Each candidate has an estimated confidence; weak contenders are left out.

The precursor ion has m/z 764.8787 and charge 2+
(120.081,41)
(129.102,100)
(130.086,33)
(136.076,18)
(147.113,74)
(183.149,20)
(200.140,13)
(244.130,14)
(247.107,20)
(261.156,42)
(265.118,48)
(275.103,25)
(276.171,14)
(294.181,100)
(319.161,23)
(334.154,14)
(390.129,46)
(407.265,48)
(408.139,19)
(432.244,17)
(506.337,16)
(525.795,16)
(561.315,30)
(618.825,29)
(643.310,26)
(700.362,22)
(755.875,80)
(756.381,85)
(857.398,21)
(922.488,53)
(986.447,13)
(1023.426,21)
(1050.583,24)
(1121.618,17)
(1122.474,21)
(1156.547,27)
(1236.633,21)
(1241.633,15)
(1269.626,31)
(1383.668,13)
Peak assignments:
y1 147.113
y2 294.181
y3 407.265
y4 506.337
y8 922.488
y9 1050.583
y9²⁺ 525.795
y10 1121.618
y10²⁺ 561.315
y11 1236.633
y11²⁺ 618.825
y12²⁺ 700.362
b3 408.139
b9 1023.426
y1-H2O 129.102
y1-NH3 130.086
y2-H2O 276.171
b2-H2O 275.103
b3-H2O 390.129
a2 265.118
prec-H2O²⁺ 755.875
AK internal 200.140
KD internal 244.130
Imm-F 120.081
Imm-Y 136.076
prec-H2O²⁺ 13C 756.381
Match: EYDAKDDSVVLFK (prob. 0.99)
PTMs: none
Cleavages seen: 9 of 12
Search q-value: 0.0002
From protein: Protein disulfide-isomerase (PSYICH_LOCUS9341, A0A9P0GF67)
Protein positions: 195-207
Measured neutral mass: 1527.743 Da
Residues the ladder does not order: D6-V9

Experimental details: Derived from Psylliodes chrysocephalus. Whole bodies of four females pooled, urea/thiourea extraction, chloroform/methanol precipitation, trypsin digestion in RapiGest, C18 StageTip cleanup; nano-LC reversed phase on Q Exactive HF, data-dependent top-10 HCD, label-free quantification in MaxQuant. Conditions of this sample: material: whole body, adult females (pool of 4). Enzyme used for proteolysis: trypsin. MS/MS fragmentation: HCD.